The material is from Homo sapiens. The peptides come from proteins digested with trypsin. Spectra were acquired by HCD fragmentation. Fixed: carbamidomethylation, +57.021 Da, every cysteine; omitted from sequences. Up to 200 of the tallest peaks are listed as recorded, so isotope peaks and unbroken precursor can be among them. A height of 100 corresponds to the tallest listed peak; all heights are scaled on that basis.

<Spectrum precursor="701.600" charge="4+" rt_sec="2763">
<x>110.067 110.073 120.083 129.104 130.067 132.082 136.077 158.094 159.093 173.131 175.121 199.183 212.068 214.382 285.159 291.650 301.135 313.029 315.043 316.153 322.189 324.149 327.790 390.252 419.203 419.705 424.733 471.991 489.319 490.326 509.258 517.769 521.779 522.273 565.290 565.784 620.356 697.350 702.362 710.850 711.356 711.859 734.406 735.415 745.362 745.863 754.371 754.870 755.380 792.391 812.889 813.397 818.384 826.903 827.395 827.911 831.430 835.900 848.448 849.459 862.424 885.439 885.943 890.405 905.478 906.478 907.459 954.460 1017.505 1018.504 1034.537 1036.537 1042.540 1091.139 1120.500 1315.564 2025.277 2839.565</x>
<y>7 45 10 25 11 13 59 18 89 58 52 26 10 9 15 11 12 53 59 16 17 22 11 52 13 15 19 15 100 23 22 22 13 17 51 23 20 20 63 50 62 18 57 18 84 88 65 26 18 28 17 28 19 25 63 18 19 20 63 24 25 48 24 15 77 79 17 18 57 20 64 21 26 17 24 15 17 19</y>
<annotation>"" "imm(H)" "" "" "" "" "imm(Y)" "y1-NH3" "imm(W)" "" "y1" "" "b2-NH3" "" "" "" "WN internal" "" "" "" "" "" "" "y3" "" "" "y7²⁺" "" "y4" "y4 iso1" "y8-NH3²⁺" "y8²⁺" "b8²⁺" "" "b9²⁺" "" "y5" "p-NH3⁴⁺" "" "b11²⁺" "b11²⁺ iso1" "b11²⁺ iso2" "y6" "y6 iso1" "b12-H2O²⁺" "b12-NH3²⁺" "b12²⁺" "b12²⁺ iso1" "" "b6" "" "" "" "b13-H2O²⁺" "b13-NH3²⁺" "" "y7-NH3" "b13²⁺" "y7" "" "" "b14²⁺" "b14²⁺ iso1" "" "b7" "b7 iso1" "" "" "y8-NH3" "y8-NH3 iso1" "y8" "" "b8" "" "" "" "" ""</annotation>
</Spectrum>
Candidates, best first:
1. NNRLMYIHSYQSYVWNNMVSKR, probability 0.99
Modified residues: none | Chemical formula: C124H187N37O34S2 | Taxon: Homo sapiens | Observed mass: 2802.371 Da